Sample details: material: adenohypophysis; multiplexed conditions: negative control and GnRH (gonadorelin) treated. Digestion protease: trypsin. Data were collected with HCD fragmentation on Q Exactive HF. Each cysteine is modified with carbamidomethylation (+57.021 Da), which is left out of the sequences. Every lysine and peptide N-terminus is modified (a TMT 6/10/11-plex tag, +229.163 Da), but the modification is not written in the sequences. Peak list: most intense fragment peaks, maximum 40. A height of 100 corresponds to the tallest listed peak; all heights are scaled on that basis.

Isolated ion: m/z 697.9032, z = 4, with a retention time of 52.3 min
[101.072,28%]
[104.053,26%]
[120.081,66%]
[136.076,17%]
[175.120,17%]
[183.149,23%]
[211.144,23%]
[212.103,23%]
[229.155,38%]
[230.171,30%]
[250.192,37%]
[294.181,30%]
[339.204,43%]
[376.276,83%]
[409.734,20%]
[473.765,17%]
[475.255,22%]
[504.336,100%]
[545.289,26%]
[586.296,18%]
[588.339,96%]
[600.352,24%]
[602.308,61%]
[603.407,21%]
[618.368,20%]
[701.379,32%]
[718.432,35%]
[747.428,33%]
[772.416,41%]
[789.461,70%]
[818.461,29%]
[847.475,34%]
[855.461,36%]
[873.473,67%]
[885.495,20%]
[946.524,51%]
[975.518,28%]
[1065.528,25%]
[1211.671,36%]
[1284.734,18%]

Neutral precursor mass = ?
(m/z − 1.00728) × 4 = 2787.584 Da.

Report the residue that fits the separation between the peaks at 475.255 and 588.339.
The interval measures 113.084 and matches leucine or isoleucine (L/I), residue mass 113.084.

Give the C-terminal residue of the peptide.
It is lysine (K).

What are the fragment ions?
ion	m/z
y1 +K	376.276
y2 +Q	504.336
y3 +V	603.407
y4 +D	718.432
y5 +E	847.475
y9	1284.734
y12(2+) +PPV	789.461
b2 +NM	475.255
b3 +L	588.339
b6 +PST	873.473
b9 +PLQ	1211.671
b6-18	855.461
int(LP-28)	183.149
int(LP)	211.144
int(PN)	212.103
int(PPV)	294.181
int(PLQ)	339.204
imm(Q)	101.072
imm(M)	104.053
tag ion	230.171

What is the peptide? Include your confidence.
#1 NMLPSTPLQPPVPNLLEDVQK [90%]